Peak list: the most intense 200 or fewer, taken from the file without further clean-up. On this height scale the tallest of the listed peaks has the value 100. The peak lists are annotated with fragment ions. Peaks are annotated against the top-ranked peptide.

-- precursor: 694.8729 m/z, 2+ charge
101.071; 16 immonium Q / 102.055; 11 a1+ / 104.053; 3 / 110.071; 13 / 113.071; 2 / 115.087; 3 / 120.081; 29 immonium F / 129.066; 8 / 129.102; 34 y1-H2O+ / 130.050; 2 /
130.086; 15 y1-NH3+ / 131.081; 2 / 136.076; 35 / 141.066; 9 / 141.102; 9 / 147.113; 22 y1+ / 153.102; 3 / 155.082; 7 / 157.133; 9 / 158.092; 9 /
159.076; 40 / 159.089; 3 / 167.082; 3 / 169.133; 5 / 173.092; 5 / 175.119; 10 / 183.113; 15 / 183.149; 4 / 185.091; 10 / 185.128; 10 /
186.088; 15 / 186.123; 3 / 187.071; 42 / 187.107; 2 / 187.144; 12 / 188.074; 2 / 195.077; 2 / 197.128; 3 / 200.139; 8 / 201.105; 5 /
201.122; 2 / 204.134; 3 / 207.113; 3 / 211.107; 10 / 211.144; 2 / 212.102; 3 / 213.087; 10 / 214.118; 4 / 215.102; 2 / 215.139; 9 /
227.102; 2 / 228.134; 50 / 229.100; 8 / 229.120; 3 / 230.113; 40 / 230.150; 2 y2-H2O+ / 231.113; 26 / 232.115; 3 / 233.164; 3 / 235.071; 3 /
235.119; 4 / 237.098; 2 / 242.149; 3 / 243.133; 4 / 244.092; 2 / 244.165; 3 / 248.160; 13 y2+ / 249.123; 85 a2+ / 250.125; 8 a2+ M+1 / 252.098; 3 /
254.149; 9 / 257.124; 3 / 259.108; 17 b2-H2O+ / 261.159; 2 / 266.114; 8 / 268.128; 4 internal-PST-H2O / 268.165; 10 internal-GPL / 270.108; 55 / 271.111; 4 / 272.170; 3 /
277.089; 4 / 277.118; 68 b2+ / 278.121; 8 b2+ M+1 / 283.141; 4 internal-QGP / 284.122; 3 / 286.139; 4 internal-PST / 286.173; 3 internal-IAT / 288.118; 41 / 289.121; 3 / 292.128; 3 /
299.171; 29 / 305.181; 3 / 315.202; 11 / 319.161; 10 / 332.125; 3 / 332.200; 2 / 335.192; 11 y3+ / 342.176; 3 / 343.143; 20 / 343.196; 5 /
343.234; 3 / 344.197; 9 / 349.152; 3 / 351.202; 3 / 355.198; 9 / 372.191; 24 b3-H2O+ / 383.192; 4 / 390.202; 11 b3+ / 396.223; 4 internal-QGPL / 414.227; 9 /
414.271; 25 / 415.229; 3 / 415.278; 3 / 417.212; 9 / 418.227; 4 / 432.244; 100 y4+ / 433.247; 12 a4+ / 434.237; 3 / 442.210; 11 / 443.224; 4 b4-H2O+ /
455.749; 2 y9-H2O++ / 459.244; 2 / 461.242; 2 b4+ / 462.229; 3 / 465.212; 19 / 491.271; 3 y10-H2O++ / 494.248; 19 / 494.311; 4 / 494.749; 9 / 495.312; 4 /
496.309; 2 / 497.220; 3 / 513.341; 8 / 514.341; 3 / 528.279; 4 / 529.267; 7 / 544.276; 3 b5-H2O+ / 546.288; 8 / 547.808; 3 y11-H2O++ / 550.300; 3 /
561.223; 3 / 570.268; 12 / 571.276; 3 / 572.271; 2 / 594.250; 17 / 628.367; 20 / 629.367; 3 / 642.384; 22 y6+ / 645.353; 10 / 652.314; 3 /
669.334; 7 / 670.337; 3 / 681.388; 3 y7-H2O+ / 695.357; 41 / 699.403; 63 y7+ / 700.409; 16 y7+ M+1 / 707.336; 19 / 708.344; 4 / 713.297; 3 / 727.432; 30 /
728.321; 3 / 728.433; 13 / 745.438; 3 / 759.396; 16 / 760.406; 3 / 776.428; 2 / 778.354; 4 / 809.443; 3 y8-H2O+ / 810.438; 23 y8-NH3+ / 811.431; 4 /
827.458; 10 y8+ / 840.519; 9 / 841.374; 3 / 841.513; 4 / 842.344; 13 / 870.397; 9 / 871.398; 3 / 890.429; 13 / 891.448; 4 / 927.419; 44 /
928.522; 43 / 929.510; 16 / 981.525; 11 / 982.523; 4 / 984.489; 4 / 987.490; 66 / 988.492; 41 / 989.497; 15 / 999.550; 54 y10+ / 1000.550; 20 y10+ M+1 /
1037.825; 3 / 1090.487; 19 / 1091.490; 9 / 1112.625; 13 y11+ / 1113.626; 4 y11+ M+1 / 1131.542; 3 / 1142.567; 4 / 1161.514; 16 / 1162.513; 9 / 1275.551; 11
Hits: {"EFIATQGPLPSTK": 0.99}
Monoisotopic mass: 1387.7347 Da
Precursor error: -2.5 ppm
Bond coverage: 10 of 12
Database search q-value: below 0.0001
Source protein: PTPRB (MEDL_26437, A0A8S3RUU7)
Location: 985-997
Species: Mytilus edulis
Apparently also in the isolation window: INAYGYLEC[+57.0215]SAK (2+), giving 228.134 b2+, 299.171 b3+, 305.181 y3+, 465.212 y4+, 594.250 y5+, 707.336 y6+, 870.397 y7+, 927.419 y8+, 1090.487 y9+

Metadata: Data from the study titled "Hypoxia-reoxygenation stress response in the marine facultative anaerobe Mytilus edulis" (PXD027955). The origin of the sample is Mytilus edulis. The enzyme used for digestion was trypsin. What were the spectra measured on? Q Exactive.